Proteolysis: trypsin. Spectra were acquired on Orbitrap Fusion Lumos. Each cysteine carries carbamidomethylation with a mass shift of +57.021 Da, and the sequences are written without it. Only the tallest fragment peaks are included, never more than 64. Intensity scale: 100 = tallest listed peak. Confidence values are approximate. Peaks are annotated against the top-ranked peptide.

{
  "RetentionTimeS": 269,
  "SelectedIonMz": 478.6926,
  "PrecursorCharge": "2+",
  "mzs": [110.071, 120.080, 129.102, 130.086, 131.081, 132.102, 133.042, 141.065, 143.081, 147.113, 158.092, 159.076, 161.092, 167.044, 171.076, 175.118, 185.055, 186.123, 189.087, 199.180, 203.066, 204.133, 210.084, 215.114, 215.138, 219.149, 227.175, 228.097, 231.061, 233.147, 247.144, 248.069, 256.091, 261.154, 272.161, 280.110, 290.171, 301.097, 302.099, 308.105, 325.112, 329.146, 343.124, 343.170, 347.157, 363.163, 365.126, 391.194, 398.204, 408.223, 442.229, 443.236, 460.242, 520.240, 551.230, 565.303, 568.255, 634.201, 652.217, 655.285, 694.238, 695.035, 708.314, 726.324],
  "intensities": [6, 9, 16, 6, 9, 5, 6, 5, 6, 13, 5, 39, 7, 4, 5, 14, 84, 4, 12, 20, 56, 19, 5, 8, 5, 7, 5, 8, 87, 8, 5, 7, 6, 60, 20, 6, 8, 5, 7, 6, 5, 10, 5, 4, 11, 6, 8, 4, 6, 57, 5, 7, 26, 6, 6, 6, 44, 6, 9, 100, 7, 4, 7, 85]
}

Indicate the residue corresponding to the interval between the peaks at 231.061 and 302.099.
A residue mass of 71.037, that of alanine (A), matches the observed gap of 71.038.

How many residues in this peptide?
Its length is 9 residues.

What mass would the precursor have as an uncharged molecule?
M = (m/z − 1.00728) × 2 = 955.371 Da.

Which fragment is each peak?
147.11,y1
204.13,y2
261.15,y3
408.22,y4
568.26,y5
655.29,y6
726.32,y7
231.06,b2
302.10,b3
129.10,y1-H2O
130.09,y1-NH3
186.12,y2-H2O
391.19,y4-NH3
551.23,y5-NH3
708.31,y7-H2O
203.07,a2
131.08,internal AS-CO
141.07,internal AS-H2O
159.08,internal AS
248.07,internal SC
280.11,internal CF-CO
308.11,internal CF
365.13,internal CFG
120.08,imm. F
133.04,imm. C(cam)

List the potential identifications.
- DDASCFGGK (confidence 0.99)

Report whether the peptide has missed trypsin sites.
No site was missed.